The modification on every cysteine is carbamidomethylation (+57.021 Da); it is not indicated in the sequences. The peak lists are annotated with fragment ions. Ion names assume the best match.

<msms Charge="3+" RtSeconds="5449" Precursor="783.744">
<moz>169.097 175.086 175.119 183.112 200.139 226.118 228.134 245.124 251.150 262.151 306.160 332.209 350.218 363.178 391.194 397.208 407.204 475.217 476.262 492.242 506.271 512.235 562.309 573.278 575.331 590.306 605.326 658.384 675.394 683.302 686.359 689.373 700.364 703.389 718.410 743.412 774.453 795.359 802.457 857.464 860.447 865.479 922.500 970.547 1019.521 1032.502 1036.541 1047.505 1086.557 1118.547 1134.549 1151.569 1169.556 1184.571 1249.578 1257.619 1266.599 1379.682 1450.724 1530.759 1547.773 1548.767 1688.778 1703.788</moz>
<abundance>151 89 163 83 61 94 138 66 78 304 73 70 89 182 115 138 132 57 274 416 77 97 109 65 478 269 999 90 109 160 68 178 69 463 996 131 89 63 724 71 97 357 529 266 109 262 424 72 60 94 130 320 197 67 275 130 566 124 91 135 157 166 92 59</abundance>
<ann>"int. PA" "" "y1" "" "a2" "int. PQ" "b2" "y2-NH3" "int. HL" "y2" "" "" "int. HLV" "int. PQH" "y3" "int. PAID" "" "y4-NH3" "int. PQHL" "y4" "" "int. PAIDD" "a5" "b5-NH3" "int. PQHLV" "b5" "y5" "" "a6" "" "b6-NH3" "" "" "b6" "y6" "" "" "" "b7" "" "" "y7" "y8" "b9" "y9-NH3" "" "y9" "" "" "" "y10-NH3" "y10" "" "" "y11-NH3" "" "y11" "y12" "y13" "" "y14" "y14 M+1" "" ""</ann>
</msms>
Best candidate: INPQHLVPAIDDNGFILTESR, probability 0.99
Modified residues: none
Explained intensity: 79%

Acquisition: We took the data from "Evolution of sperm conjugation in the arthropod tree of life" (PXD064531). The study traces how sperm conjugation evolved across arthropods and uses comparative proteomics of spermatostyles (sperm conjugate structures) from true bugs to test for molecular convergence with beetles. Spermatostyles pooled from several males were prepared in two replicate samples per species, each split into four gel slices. Experimental condition: organism: Cuerna striata; material: spermatostyles (pooled from several males); extract: SDS-PAGE gel slice, in-gel tryptic digest; fraction: gel slice 3. Proteins were cut into peptides with trypsin. Instrument used: Orbitrap Fusion Lumos.